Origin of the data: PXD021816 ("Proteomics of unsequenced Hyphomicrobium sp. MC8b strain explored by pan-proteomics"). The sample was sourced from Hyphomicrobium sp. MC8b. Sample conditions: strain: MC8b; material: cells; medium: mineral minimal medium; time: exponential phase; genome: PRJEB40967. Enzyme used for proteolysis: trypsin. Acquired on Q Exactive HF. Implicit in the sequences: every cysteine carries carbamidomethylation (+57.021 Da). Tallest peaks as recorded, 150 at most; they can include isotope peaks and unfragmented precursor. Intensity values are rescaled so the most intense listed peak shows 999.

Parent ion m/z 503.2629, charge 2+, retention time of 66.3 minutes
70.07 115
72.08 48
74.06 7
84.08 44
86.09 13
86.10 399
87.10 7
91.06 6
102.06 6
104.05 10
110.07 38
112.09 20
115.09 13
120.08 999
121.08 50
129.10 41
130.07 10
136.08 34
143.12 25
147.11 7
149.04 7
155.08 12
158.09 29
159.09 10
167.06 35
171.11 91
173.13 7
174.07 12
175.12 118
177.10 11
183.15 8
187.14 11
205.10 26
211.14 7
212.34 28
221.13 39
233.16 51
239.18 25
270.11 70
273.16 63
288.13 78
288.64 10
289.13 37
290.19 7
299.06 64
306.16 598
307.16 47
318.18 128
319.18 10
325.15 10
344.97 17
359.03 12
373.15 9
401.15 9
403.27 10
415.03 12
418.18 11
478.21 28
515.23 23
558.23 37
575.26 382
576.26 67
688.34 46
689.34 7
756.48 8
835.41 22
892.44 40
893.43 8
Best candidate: LGFLPGDMR (secure)
Mods: none; Molecular formula: C45H72N12O12S; Theoretical neutral mass: 1004.5113 Da; Precursor mass error: -0.1 ppm; Intensity explained: 82%
Fragment matches: 175.12 = y1; 306.16 = y2; 478.21 = y4; 575.26 = y5; 288.13 = y5(2+); 688.34 = y6; 835.41 = y7; 892.44 = y8; 171.11 = b2; 318.18 = b3; 158.09 = y1-NH3; 558.23 = y5-NH3; 143.12 = a2; 290.19 = a3; 155.08 = int. PG; 177.10 = int. GF-CO; 183.15 = int. LP-CO; 205.10 = int. GF; 211.14 = int. LP; 270.11 = int. PGD; 401.15 = int. PGDM; 70.07 = immonium P; 86.10 = immonium L/I; 104.05 = immonium M; 112.09 = immonium R-NH3; 120.08 = immonium F; 87.10 = immonium L/I 13C; 121.08 = immonium F 13C; 288.64 = y5(2+) 13C; 307.16 = y2 13C; 319.18 = b3 13C; 576.26 = y5 13C; 689.34 = y6 13C